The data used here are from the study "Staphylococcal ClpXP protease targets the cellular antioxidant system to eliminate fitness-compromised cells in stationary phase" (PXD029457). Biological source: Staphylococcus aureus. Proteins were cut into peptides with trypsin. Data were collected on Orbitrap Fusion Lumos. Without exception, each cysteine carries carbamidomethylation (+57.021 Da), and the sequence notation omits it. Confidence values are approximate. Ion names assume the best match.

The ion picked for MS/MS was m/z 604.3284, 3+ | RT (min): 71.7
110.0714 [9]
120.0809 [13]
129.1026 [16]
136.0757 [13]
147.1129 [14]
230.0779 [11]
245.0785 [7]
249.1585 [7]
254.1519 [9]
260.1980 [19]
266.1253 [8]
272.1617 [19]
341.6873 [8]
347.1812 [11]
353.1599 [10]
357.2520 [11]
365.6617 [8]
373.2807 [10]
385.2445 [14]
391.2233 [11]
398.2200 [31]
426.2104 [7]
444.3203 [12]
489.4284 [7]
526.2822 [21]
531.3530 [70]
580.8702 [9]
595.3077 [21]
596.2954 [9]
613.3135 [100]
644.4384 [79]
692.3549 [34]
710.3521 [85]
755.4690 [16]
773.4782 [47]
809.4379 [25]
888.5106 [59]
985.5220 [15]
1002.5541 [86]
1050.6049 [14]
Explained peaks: 147.1129: y1, 260.1980: y2, 373.2807: y3, 444.3203: y4, 531.3530: y5, 644.4384: y6, 773.4782: y7, 888.5106: y8, 1002.5541: y9, 398.2200: b3, 526.2822: b4, 613.3135: b5, 809.4379: b7, 129.1026: y1-H2O, 755.4690: y7-H2O, 985.5220: y9-NH3, 595.3077: b5-H2O, 596.2954: b5-NH3, 692.3549: b6-H2O, 230.0779: internal ND, 245.0785: internal DE, 254.1519: internal LSA-H2O, 266.1253: internal HQ, 272.1617: internal LSA, 353.1599: internal HQS, 385.2445: internal LSAL, 110.0714: imm H, 120.0809: imm F
Leading candidate: FIHQSPVNDELSALIK (firm)
Modified residues: none
Elemental formula: C82H131N21O25
Error: +0.5 ppm
Share of listed intensity explained: 80%
Order not shown by the fragments: F1-H3, P6-V7